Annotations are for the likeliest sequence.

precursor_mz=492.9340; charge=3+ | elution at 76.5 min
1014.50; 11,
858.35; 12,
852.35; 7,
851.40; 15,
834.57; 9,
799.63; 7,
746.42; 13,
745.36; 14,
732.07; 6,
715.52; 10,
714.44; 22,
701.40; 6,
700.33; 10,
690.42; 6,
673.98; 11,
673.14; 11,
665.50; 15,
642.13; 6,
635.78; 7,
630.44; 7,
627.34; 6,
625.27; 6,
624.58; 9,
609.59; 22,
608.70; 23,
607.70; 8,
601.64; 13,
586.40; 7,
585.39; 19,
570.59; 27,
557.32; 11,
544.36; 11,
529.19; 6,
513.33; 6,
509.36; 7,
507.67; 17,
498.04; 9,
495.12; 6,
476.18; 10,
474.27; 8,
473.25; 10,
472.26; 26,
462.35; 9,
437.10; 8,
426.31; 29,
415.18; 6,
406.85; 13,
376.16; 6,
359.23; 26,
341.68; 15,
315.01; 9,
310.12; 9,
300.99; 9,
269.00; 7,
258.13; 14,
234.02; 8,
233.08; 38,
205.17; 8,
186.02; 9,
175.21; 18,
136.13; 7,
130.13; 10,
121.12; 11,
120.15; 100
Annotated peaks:
120.15,imm(F)
136.13,imm(Y)
175.21,y1
233.08,a2
359.23,y3
426.31,y7^2
472.26,y4
473.25,y4 iso1
507.67,y8^2
585.39,y5
586.40,y5 iso1
608.70,y10^2 or b10^2
665.50,y11^2
714.44,y6
715.52,y6 iso1
745.36,b6-H2O
851.40,y7
852.35,y7 iso1
1014.50,y8
Possible sequences:
* FLTTYHELIPSR [99%]
PTMs: none
Formula: C69H105N17O19
Cleavages seen: 8 of 11
From protein: Sacsin (SACS, Q9NZJ4)
Protein positions: 3173-3184
Observed mass: 1475.780 Da

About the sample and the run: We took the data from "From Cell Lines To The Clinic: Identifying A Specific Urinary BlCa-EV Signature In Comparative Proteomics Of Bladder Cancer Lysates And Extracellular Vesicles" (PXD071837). This sample is of Homo sapiens origin. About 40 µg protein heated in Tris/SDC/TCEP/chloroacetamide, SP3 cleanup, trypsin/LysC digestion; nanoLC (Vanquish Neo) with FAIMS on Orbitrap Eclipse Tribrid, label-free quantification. Proteins were cut into peptides with trypsin. Fragmentation by HCD; spectra measured on Orbitrap Eclipse. Expect fragment mass errors of up to 0.5 m/z.